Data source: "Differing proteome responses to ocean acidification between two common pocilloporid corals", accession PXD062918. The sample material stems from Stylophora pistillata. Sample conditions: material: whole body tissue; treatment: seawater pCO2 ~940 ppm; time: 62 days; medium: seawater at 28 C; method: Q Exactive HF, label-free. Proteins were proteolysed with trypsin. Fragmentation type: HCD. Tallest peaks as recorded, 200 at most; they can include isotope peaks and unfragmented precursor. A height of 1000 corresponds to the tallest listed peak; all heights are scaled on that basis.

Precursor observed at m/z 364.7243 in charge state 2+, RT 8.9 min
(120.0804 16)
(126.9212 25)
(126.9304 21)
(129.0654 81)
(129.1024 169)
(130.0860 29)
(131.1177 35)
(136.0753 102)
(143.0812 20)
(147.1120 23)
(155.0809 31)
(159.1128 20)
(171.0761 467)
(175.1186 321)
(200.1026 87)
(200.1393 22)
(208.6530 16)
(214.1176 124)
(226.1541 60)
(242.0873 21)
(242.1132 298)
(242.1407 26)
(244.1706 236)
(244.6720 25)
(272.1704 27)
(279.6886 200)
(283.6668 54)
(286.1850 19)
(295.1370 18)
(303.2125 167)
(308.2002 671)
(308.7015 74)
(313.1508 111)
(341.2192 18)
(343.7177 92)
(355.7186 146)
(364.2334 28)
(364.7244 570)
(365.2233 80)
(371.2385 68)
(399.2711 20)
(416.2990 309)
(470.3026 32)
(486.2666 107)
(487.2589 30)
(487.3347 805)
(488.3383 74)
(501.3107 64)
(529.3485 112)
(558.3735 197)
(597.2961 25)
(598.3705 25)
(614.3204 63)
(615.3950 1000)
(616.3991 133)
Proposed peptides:
* (ac)-AGAALKR [99%]
Error: -0.0 ppm
Intensity explained: 83%
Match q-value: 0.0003
Taxon: Stylophora pistillata
Measured neutral mass: 727.434 Da
Assigned peaks: 615.3950 [y6]; 487.3347 [y4]; 308.2002 [y6^2+]; 364.7244 [p^2+]; 171.0761 [b2]; 175.1186 [y1]; 416.2990 [y3]; 242.1132 [b3]; 244.1706 [y4^2+]; 279.6886 [y5^2+]; 558.3735 [y5]; 303.2125 [y2]; 355.7186 [p-H2O^2+]; 616.3991 [y6 isotope]; 214.1176 [a3]; 313.1508 [b4]; 200.1026 [int(GAA)]; 129.0654 [int(GA)]; 365.2233 [p^2+ isotope]; 488.3383 [y4 isotope]; 308.7015 [y6^2+ isotope]; 470.3026 [y4-NH3]; 598.3705 [y6-NH3]; 244.6720 [y4^2+ isotope]; 143.0812 [a2]; 399.2711 [y3-NH3]; 286.1850 [y2-NH3]; 295.1370 [b4-H2O]